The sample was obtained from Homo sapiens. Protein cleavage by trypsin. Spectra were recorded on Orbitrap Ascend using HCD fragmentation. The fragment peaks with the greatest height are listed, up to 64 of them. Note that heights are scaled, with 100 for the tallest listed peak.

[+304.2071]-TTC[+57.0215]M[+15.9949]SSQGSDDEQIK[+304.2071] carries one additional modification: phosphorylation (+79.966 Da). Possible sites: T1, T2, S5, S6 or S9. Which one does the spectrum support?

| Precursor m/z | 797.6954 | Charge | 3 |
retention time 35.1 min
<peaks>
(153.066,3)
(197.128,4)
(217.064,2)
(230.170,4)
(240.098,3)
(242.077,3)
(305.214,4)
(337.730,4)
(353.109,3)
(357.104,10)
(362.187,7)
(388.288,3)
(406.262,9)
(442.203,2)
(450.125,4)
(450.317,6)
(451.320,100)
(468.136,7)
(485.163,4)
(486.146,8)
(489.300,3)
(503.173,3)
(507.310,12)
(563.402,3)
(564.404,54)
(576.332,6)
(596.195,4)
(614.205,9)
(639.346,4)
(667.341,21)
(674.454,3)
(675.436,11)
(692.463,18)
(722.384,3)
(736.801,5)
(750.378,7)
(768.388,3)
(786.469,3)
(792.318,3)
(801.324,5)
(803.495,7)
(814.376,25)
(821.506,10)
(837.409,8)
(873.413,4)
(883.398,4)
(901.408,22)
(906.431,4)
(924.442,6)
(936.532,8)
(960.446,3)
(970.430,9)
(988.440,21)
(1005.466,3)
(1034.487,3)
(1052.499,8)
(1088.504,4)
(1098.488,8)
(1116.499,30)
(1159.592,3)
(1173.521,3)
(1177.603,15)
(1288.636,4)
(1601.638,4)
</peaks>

The modification lies on S9, hence [+304.2071]-TTC[+57.0215]M[+15.9949]SSQGS[+79.9663]DDEQIK[+304.2071]. When tested against b6+ at 988.440, b7+ at 1116.499 and b8+ at 1173.521, the placement at S9 holds and the placement at S6 does not. The ions b5+ at 901.408, b6+ at 988.440 and b7+ at 1116.499 fit S9 and not S5. The modification must be on S9, not on T2, to fit b5+ at 901.408, b6+ at 988.440 and b7+ at 1116.499.

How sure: 99%
Fragment matches:
m/z 305.214: whole tag
m/z 406.262: b1+
m/z 451.320: y1+
m/z 489.300: b2-H2O+
m/z 507.310: b2+
m/z 564.404: y2+
m/z 639.346: a3+
m/z 667.341: b3+
m/z 674.454: y3-H2O+
m/z 675.436: y3-NH3+
m/z 692.463: y3+
m/z 750.378: b4-CH4SO+
m/z 803.495: y4-H2O+
m/z 814.376: b4+
m/z 821.506: y4+
m/z 837.409: b5-CH4SO+
m/z 873.413: a5+
m/z 883.398: b5-H2O+
m/z 901.408: b5+
m/z 924.442: b6-CH4SO+
m/z 936.532: y5+
m/z 960.446: a6+
m/z 970.430: b6-H2O+
m/z 988.440: b6+
m/z 1052.499: b7-CH4SO+
m/z 1088.504: a7+
m/z 1098.488: b7-H2O+
m/z 1116.499: b7+
m/z 1173.521: b8+
m/z 1177.603: y8-H3PO4+
m/z 1601.638: b12-H3PO4+